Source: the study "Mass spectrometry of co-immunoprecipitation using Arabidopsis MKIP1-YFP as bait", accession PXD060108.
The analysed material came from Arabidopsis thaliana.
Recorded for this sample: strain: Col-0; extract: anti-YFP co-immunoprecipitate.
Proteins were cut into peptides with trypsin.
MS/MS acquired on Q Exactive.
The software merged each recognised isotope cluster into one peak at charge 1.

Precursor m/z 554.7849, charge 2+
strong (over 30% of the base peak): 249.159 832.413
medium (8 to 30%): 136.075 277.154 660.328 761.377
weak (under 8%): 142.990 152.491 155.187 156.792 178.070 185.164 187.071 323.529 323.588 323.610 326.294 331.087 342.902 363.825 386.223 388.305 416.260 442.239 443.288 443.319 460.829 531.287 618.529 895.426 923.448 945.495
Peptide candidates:
#1 YLATEDQIR 0.99
PTMs: none
Error: -0.7 ppm
Cleavages seen: 6 of 8
Order taken from the database: Q7-R9
What each peak is: y7 at 832.413 | a2 at 249.159 | y6 at 761.377 | imm. Y at 136.075 | b2 at 277.154 | y5 at 660.328 | y8 at 945.495 | y4 at 531.287 | y3 at 416.260